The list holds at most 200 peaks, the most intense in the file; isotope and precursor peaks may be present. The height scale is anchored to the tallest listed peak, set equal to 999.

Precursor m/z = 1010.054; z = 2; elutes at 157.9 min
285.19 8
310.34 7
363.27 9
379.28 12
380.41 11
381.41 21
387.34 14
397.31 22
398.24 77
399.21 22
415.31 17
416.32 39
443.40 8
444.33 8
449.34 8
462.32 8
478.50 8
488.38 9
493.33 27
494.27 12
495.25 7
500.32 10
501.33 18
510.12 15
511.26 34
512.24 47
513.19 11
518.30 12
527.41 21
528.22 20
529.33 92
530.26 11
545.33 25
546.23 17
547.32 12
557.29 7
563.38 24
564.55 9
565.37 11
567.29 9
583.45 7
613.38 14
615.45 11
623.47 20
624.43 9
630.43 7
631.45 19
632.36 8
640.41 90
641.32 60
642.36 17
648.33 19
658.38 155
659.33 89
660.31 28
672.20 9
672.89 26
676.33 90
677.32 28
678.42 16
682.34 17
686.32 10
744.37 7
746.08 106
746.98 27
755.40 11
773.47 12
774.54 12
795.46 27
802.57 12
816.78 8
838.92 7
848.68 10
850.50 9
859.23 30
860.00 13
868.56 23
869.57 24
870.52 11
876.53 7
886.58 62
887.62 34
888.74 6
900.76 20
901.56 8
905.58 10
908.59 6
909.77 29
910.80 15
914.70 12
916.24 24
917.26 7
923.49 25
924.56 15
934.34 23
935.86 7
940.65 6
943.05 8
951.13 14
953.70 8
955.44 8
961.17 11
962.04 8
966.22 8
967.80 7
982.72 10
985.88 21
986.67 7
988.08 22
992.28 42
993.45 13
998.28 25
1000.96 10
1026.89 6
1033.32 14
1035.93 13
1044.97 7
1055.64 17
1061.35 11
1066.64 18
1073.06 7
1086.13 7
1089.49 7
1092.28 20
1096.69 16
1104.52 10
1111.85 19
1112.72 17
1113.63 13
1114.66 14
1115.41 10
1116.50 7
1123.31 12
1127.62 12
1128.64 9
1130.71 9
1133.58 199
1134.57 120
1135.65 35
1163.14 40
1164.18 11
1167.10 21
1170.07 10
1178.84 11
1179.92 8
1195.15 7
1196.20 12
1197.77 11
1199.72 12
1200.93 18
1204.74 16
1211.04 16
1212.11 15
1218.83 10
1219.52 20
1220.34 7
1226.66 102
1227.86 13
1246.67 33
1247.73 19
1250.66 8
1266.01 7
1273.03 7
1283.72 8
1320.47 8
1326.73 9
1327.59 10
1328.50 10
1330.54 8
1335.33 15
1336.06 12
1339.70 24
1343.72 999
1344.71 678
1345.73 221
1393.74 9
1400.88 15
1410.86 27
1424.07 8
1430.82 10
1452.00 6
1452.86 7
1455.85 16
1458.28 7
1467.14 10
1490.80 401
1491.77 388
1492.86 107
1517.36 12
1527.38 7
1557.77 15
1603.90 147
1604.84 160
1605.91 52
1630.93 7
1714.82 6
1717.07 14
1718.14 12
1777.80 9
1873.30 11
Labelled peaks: 1343.72 = y12 | 1344.71 = y12 isotope | 1490.80 = y13 | 1491.77 = y13 isotope | 1133.58 = y10 | 1604.84 = y14 isotope | 658.38 = b6-H2O | 1603.90 = y14 | 1134.57 = y10 isotope | 746.08 = y13++ | 529.33 = b5 | 676.33 = b6 | 398.24 = b4-H2O | 886.58 = b8 | 512.24 = b5-NH3 | 416.32 = b4 | 511.26 = b5-H2O | 887.62 = b8 isotope | 1246.67 = y11 | 859.23 = y15++ | 677.32 = b6 isotope | 923.49 = y8 | 869.57 = b8-NH3 | 868.56 = b8-H2O | 1247.73 = y11 isotope | 924.56 = y8 isotope | 530.26 = b5 isotope | 513.19 = b5-NH3 isotope | 870.52 = b8-NH3 isotope
Interpretation: NSTIIFPLPINMLSSIMK
Chance of being right: 99%
PTMs: none | Formula: C92H155N21O25S2 | Calculated monoisotopic mass: 2018.0944 Da | Explained intensity: 59% | Bond coverage: 7 of 17 | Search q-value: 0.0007 | Order not shown by the fragments: N1-T3, P9-I10, N11-K18

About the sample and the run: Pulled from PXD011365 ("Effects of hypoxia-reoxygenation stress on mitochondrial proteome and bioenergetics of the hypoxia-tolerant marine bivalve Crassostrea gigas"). Sample origin: Magallana gigas. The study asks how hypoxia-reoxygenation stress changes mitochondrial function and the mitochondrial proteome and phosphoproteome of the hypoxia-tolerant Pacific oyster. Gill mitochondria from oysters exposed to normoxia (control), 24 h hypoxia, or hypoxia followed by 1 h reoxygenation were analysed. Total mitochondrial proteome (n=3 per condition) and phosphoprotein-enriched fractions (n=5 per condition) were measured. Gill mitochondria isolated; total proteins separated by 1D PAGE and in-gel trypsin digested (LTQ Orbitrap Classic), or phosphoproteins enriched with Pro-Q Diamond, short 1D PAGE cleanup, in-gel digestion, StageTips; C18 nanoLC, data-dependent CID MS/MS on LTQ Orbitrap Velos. Sample conditions: material: gill mitochondria; extract: phosphoprotein-enriched mitochondrial proteins. Proteins were cut into peptides with trypsin. Fragmentation was carried out by CID. Fragments were measured at unit resolution, so match them within 0.5 m/z.